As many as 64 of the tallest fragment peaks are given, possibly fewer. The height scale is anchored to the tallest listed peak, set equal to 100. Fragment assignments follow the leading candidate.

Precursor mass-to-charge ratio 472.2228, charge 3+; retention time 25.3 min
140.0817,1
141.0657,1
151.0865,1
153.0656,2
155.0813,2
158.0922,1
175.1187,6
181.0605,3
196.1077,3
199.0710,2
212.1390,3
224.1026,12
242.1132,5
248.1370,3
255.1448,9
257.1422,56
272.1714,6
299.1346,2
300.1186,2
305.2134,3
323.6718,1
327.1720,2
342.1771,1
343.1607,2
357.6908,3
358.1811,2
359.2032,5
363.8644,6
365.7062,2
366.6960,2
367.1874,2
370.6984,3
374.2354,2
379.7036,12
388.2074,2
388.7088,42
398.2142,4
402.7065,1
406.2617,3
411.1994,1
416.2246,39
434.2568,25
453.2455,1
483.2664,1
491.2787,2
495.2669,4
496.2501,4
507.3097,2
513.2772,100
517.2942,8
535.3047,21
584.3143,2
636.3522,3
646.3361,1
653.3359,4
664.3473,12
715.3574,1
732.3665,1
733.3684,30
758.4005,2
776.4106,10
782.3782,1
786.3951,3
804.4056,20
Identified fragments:
155.0813  int. PG
158.0922  y1-NH3
175.1187  y1
224.1026  int. PGS-H2O
242.1132  int. PGS
248.1370  y5-H2O++
255.1448  y2-NH3
257.1422  y5++
272.1714  y2
305.2134  tag ion
327.1720  y7-H3PO4++
342.1771  y3-NH3
359.2032  y3
398.2142  y4-H2O
406.2617  a1
416.2246  y4
434.2568  b1
495.2669  y5-H2O
496.2501  y5-NH3
507.3097  a2
513.2772  y5
517.2942  b2-H2O
535.3047  b2
584.3143  y6
636.3522  a3
646.3361  b3-H2O
653.3359  y7-H3PO4
664.3473  b3
733.3684  b4-H3PO4
782.3782  y8-H3PO4
804.4056  b5-H3PO4
First choice: [+304.2071]-ETES[+79.9663]APGSPR, 99%
Formula: C49[13C]7H93N14[15N]2O24P | Precursor error: +0.3 ppm | Intensity explained: 76% | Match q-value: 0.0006 | Taxon: Homo sapiens | Measured neutral mass: 1413.647 Da

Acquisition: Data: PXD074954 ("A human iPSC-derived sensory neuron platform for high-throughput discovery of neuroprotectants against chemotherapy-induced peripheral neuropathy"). The sample analysed here came from Homo sapiens. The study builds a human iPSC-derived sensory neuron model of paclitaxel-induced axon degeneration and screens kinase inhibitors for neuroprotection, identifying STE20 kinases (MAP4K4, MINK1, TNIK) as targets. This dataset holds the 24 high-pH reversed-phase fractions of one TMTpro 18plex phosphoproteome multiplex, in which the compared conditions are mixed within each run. Sample conditions: run type: fraction series; extract: Fe-NTA phosphopeptide enrichment; fraction: 17. The sample was digested using trypsin. Setup: Orbitrap Ascend, HCD.